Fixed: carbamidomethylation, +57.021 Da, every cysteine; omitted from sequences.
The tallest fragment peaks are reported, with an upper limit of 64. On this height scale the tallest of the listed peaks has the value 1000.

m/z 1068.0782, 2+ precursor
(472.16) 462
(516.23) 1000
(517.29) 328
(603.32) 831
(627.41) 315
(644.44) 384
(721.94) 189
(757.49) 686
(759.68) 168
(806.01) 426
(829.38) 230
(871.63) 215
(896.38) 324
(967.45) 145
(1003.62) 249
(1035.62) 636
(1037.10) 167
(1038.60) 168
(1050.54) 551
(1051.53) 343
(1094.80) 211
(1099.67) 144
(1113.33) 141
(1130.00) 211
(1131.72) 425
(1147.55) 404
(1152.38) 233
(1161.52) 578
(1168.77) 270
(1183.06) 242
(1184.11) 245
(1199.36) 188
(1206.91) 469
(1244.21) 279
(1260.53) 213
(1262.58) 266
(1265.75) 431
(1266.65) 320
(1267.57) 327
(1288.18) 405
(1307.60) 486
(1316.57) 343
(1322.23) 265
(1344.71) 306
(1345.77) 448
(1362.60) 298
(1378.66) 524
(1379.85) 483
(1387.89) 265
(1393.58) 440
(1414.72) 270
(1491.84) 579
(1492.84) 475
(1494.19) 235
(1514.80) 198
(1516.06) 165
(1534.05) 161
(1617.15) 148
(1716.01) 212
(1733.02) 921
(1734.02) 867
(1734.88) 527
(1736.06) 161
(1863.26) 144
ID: (fo)-YQSTLQFAANLLLQIQQK (0.85)
Modifications: formylation on the N-terminus
Calculated monoisotopic mass: 2134.1423 Da
Intensity explained: 42%
Cleavages seen: 9 of 17
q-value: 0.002
Observed mass: 2134.142 Da
Residues whose order the peaks leave open: Y1-L5, Q6-F7, N10-L11, Q16-K18
Peak annotations:
(472.16) 462 unknown
(516.23) 1000 y4+
(517.29) 328 y4+ isotope
(603.32) 831 b5-H2O+
(627.41) 315 y5-NH3+
(644.44) 384 y5+
(721.94) 189 unknown
(757.49) 686 y6+
(759.68) 168 unknown
(806.01) 426 unknown
(829.38) 230 unknown
(871.63) 215 unknown
(896.38) 324 b7+
(967.45) 145 b8+
(1003.62) 249 unknown
(1035.62) 636 unknown
(1037.10) 167 unknown
(1038.60) 168 b9+
(1050.54) 551 unknown
(1051.53) 343 unknown
(1094.80) 211 unknown
(1099.67) 144 unknown
(1113.33) 141 unknown
(1130.00) 211 unknown
(1131.72) 425 unknown
(1147.55) 404 unknown
(1152.38) 233 unknown
(1161.52) 578 unknown
(1168.77) 270 y10+
(1183.06) 242 unknown
(1184.11) 245 unknown
(1199.36) 188 unknown
(1206.91) 469 unknown
(1244.21) 279 unknown
(1260.53) 213 unknown
(1262.58) 266 unknown
(1265.75) 431 b11+
(1266.65) 320 b11+ isotope
(1267.57) 327 unknown
(1288.18) 405 unknown
(1307.60) 486 unknown
(1316.57) 343 unknown
(1322.23) 265 unknown
(1344.71) 306 unknown
(1345.77) 448 unknown
(1362.60) 298 unknown
(1378.66) 524 b12+
(1379.85) 483 b12+ isotope
(1387.89) 265 unknown
(1393.58) 440 unknown
(1414.72) 270 unknown
(1491.84) 579 b13+
(1492.84) 475 b13+ isotope
(1494.19) 235 unknown
(1514.80) 198 y13+
(1516.06) 165 unknown
(1534.05) 161 unknown
(1617.15) 148 unknown
(1716.01) 212 b15-NH3+
(1733.02) 921 b15+
(1734.02) 867 b15+ isotope
(1734.88) 527 unknown
(1736.06) 161 unknown
(1863.26) 144 unknown

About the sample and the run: The specimen is from Arabidopsis thaliana. The proteins underwent trypsin digestion. Acquired on LTQ Orbitrap Velos. Fragment m/z values are accurate only to about 0.5.